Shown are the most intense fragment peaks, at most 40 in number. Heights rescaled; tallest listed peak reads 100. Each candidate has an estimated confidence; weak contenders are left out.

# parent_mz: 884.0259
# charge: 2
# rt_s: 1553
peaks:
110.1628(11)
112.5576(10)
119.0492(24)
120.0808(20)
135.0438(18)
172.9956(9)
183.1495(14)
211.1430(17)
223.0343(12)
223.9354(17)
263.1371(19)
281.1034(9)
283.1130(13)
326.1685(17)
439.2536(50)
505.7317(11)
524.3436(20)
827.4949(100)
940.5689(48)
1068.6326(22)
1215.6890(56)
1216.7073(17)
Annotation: 120.0808 immonium F, 183.1495 a2, 211.1430 b2, 326.1685 internal-PID, 439.2536 b4, 827.4949 y7, 1068.6326 y9, 1215.6890 y10
Rank 1: LPIDIFQIPTLEVLR, 90%
Formula: C84H139N19O22
Theoretical neutral mass: 1766.0342 Da
Explained intensity: 56%
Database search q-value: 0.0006
Source protein: Probable inactive serine/threonine-protein kinase roco10 (roco10, Q6XHA6)
Protein positions: 1076-1090
Species: Dictyostelium discoideum
Neutral mass: 1766.037 Da
Order not shown by the fragments: L1-P2, I3-D4, Q7-I8, P9-R15

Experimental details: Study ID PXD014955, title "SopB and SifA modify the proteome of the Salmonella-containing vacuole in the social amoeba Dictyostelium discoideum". Species in the dataset: Dictyostelium discoideum and Salmonella enterica subsp. enterica serovar Typhimurium str. 14028S. Cleaved with trypsin. Run on Q Exactive, fragmented with HCD.